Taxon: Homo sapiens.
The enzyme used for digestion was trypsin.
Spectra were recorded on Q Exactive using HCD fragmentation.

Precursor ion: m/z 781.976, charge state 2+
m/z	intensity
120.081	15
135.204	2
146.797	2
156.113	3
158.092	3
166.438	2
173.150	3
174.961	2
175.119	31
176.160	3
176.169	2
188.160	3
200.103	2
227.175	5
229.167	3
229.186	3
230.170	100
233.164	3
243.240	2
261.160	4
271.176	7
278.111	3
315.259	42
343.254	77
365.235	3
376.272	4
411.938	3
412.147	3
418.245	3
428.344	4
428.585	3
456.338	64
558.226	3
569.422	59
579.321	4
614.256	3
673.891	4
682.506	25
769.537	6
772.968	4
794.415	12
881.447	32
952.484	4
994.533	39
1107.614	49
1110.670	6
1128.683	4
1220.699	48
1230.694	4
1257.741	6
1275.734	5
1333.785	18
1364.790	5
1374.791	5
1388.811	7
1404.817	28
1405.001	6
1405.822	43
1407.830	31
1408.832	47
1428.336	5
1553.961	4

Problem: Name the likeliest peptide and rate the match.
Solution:
  [+229.1629]-LILISTNGSFIR | firm, 99%

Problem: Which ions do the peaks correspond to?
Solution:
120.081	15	F immonium
135.204	2	?
146.797	2	?
156.113	3	?
158.092	3	y1-NH3
166.438	2	?
173.150	3	?
174.961	2	?
175.119	31	y1
176.160	3	?
176.169	2	?
188.160	3	?
200.103	2	?
227.175	5	int. IL
229.167	3	?
229.186	3	?
230.170	100	intact tag
233.164	3	int. FI-CO
243.240	2	?
261.160	4	int. FI
271.176	7	y2-NH3
278.111	3	?
315.259	42	a1
343.254	77	b1
365.235	3	?
376.272	4	?
411.938	3	?
412.147	3	?
418.245	3	y3-NH3
428.344	4	a2
428.585	3	?
456.338	64	b2
558.226	3	?
569.422	59	b3
579.321	4	y5
614.256	3	?
673.891	4	?
682.506	25	b4
769.537	6	b5
772.968	4	p-H2O++
794.415	12	y7
881.447	32	y8
952.484	4	?
994.533	39	y9
1107.614	49	y10
1110.670	6	b9-H2O
1128.683	4	b9
1220.699	48	y11
1230.694	4	?
1257.741	6	b10-H2O
1275.734	5	?
1333.785	18	?
1364.790	5	?
1374.791	5	?
1388.811	7	?
1404.817	28	?
1405.001	6	?
1405.822	43	?
1407.830	31	?
1408.832	47	?
1428.336	5	?
1553.961	4	?

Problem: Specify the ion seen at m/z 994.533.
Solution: Peak at m/z 994.533, assigned y9: the last 9 residues (ISTNGSFIR), charge 1+.

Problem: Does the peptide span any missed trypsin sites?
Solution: No site was missed.

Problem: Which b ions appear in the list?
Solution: b1, b2, b3, b4, b5 and b9.

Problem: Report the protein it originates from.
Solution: WD repeat-containing protein 82 (WDR82, Q6UXN9), residues 208 to 219.